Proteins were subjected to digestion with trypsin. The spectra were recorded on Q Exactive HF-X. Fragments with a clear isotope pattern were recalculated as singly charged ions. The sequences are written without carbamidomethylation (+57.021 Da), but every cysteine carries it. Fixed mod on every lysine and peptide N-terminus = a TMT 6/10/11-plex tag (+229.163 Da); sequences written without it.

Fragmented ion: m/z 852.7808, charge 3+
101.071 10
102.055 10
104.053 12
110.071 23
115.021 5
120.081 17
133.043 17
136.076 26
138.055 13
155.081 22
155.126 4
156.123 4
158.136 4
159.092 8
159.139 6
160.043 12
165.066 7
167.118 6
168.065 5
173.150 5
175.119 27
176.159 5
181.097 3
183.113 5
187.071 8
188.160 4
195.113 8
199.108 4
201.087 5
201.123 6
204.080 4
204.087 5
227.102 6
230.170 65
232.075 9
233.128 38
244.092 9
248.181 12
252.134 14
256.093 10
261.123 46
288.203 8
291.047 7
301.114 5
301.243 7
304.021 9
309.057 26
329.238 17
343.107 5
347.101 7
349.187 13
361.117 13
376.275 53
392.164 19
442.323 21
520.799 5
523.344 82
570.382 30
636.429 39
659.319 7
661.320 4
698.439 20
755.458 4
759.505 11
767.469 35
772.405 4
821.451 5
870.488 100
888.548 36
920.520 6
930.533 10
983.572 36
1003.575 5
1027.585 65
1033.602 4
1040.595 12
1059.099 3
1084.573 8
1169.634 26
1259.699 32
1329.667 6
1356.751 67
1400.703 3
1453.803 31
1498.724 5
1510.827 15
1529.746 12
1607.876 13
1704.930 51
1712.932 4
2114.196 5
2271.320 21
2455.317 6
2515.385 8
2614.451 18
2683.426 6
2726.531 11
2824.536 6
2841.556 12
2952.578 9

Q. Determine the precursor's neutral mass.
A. Taking the proton mass 1.00728 off the m/z and then multiplying by 3 gives 2555.321 Da.

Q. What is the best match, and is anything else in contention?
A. VLQQGDIGECAEPYMIFK (very strong, 99%)

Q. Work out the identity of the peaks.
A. 101.071 (imm. Q), 102.055 (imm. E), 104.053 (imm. M), 120.081 (imm. F), 133.043 (imm. C(cam)), 136.076 (imm. Y), 230.170 (intact tag), 301.114 (internal QGD), 301.243 (a1+), 329.238 (b1+), 343.107 (internal ECA-H2O), 347.101 (internal GEC), 361.117 (internal ECA), 376.275 (y1+), 392.164 (internal PYM), 442.323 (b2+), 523.344 (y2+), 570.382 (b3+), 636.429 (y3+), 698.439 (b4+), 755.458 (b5+), 767.469 (y4+), 870.488 (b6+), 930.533 (y5+), 983.572 (b7+), 1027.585 (y6+), 1040.595 (b8+), 1169.634 (b9+), 1329.667 (b10+), 1400.703 (b11+), 1498.724 (y10-H2O+), 1529.746 (b12+)

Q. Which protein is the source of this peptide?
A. Dedicator of cytokinesis protein 7 (DOCK7, Q96N67), residues 349 to 366.

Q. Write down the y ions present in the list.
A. y1, y2, y3, y4, y5 and y6.

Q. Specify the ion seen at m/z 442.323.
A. The peak at m/z 442.323 belongs to b2+, i.e. the first 2 residues (VL), charge 1+.

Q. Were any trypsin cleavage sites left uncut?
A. Zero.